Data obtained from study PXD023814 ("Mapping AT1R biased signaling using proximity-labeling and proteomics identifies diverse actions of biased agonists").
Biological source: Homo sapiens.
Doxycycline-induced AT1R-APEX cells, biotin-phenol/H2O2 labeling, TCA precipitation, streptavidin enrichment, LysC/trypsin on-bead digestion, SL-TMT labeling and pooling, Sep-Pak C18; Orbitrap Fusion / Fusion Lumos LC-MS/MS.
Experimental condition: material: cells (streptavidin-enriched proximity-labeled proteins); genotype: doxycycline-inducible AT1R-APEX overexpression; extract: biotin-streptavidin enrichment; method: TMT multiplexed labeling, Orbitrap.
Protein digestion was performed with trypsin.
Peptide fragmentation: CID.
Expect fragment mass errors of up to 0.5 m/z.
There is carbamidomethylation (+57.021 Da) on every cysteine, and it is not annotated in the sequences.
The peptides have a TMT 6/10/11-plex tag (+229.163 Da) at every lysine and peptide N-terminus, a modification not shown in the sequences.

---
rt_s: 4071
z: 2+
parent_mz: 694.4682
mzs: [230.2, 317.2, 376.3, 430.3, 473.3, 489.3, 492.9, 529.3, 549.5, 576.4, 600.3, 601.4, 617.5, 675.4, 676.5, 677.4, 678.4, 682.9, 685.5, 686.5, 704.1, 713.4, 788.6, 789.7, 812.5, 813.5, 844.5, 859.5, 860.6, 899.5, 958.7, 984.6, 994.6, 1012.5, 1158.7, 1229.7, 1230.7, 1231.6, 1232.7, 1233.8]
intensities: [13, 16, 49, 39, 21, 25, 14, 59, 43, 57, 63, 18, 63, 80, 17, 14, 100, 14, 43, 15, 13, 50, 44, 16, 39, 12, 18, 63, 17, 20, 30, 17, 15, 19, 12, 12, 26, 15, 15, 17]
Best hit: SLVAIVSLK
Assignment confidence: almost certain
Molecular formula: C59[13C]8H120N12[15N]2O16 | Theoretical neutral mass: 1386.9216 Da | Precursor mass error: +0.2 ppm | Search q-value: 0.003 | Protein match: WD repeat domain phosphoinositide-interacting protein 2 (WIPI2, Q9Y4P8) | Protein positions: 86-94 | Organism: Homo sapiens | Observed mass: 1386.922 Da | Termini: one end was not made by the enzyme
What each peak is: 376.3 -> y1 | 489.3 -> y2 | 576.4 -> y3 | 675.4 -> y4 | 788.6 -> y5 | 859.5 -> y6 | 958.7 -> y7 | 317.2 -> b1 | 529.3 -> b3 | 600.3 -> b4 | 713.4 -> b5 | 812.5 -> b6 | 899.5 -> b7 | 1012.5 -> b8 | 994.6 -> b8-H2O | 430.3 -> b2 or y6²⁺ | 685.5 -> p-H2O²⁺ | 601.4 -> b4 iso1 | 676.5 -> y4 iso1 | 789.7 -> y5 iso1 | 813.5 -> b6 iso1 | 860.6 -> y6 iso1